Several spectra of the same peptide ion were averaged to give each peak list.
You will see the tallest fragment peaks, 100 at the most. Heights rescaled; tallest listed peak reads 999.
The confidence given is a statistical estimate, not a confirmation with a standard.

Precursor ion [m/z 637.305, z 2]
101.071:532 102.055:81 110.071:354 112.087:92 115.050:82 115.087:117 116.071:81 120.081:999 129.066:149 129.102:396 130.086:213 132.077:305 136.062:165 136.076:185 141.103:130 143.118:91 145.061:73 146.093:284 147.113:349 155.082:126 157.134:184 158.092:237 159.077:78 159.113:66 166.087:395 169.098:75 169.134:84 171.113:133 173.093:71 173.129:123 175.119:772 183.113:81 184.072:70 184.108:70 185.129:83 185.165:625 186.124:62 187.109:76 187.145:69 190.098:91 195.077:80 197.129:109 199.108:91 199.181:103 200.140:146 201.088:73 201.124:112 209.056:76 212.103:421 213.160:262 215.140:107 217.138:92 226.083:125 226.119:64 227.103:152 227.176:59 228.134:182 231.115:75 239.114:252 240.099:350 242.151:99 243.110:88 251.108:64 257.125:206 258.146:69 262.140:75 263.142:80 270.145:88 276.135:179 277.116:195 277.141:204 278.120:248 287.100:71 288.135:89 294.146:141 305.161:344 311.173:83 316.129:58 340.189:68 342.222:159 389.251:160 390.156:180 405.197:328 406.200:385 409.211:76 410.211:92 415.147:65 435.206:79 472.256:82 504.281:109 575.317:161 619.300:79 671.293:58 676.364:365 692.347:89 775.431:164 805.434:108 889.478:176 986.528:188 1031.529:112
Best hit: DGN[Deamidated]PNVTADITR
Certainty: probable
Modifications: deamidation on N3
Calculated mass: 1272.5946 Da
Matched intensity: 15%
Order not shown by the fragments: D1-N3, I10-T11
Peak annotations: y1 175.119, y3 389.251, y4 504.281, y5 575.317, y6 676.364, y7 775.431, y8 889.478, y9 986.528, y1-NH3 158.092, a2 145.061, Imm-R-NH3 112.087

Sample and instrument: The sample is from Escherichia coli. Peptides were fragmented with HCD.